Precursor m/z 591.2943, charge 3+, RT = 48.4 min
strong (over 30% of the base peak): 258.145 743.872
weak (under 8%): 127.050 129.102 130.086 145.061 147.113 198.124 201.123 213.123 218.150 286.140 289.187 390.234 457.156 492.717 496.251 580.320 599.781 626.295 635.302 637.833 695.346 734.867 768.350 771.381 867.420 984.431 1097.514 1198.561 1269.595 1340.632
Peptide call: [Carbamidomethyl]-DIPDDEIEREITAAK (confidence 0.45) or D[Carbamidomethyl]IPDDEIEREITAAK (confidence 0.25) or none of these (confidence 0.30)
What each peak is (top candidate): 129.102 -> y1-H2O; 130.086 -> y1-NH3; 145.061 -> a1; 147.113 -> y1; 201.123 -> y2-NH3; 218.150 -> y2; 258.145 -> a2; 286.140 -> b2; 289.187 -> y3; 390.234 -> y4; 457.156 -> int PDDE; 496.251 -> y13^3+; 580.320 -> y10^2+; 637.833 -> y11^2+; 695.346 -> y12^2+; 734.867 -> y13-H2O^2+; 743.872 -> y13^2+

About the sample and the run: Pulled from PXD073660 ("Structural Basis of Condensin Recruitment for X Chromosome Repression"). Biological source: Caenorhabditis elegans. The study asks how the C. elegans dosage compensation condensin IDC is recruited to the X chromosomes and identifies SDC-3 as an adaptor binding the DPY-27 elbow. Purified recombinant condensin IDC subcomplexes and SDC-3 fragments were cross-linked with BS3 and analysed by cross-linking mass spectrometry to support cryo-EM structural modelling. Sample details: treatment: BS3 cross-linking; dose: 0.5 mM BS3; extract: in-gel trypsin digest of cross-linked bands. The peptides come from proteins digested with trypsin. The measurements were made on Orbitrap Ascend.